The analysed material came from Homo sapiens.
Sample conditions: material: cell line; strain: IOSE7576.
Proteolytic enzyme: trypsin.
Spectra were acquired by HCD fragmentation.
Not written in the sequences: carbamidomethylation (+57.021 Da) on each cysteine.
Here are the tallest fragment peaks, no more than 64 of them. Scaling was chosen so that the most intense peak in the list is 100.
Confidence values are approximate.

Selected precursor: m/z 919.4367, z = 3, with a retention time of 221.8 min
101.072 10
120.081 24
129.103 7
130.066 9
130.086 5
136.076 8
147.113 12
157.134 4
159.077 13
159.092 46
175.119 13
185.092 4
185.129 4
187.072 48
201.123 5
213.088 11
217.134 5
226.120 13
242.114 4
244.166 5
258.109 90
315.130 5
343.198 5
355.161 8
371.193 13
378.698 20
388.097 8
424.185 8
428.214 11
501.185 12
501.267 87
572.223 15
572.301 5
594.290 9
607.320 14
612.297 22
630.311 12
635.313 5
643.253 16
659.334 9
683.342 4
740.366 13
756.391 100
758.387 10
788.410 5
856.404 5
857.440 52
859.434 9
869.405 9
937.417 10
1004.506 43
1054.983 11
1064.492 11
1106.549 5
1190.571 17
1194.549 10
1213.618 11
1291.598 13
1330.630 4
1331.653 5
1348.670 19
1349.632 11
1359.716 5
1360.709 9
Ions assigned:
y1 147.11
y4 501.27
y5 572.30
y6 659.33
y7 756.39
y7++ 378.70
y8 857.44
y9 1004.51
b2 187.07
b3 258.11
b4 371.19
b5 428.21
b7 630.31
y1-H2O 129.10
y1-NH3 130.09
y19-H2O++ 1054.98
b7-H2O 612.30
a2 159.08
a4 343.20
int. AI-CO 157.13
int. PS 185.09
int. AI 185.13
int. PQ 226.12
int. PQE 355.16
Imm-Q 101.07
Imm-F 120.08
Imm-W 159.09
Proposed peptide: DAAIGTTPFSTCSVGTWFTPSAPQEK, confident
Formula: C122H182N30O41S | Monoisotopic mass: 2755.2799 Da | Error: +3.0 ppm | From protein: Sperm-associated antigen 5 (SPAG5, Q96R06) | Position in protein: 371-396 | Taxon: Homo sapiens | Residues the ladder does not order: D1-A2, P8-W17, P23-E25